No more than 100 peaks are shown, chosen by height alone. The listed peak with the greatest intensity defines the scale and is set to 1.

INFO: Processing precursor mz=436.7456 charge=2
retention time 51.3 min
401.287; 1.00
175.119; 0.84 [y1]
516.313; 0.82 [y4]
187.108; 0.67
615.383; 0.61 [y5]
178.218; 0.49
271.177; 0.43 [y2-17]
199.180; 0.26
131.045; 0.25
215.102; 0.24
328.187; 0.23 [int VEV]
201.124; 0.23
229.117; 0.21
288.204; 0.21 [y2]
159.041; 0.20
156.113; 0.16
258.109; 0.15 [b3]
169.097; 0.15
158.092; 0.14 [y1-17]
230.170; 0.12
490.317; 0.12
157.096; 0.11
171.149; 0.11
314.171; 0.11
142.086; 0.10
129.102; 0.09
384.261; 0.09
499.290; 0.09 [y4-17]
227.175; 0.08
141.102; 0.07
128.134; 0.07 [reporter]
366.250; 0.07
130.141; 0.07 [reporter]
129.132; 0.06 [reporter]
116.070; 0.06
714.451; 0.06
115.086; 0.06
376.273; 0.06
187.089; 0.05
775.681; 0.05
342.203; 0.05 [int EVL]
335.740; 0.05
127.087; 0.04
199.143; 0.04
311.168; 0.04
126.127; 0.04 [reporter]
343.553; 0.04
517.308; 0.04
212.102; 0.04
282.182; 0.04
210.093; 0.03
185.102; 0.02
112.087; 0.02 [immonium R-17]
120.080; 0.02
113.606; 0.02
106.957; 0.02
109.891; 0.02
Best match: (+42.01)-ASGVEVLR
Reliability: 0.95
Elemental formula: C37H65N11O13 | Calculated monoisotopic mass: 871.4763 Da | Intensity explained: 40% | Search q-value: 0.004 | Protein: Zinc finger and BTB domain containing 12 (Zbtb12, Q9Z150) | Position in protein: 2-9 | Taxon: Mus musculus | Order not shown by the fragments: A1-G3, E5-V6

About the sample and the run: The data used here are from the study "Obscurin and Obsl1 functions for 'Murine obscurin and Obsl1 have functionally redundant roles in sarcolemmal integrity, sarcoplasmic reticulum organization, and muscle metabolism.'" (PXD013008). Organism(s): Mus musculus. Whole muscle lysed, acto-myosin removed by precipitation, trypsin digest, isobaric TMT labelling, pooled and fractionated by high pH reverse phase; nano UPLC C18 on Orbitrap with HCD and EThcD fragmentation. Conditions of this sample: run type: fraction series; material: tibialis anterior muscle. Proteolysis: trypsin. Spectra were recorded on LTQ Orbitrap Elite using HCD fragmentation.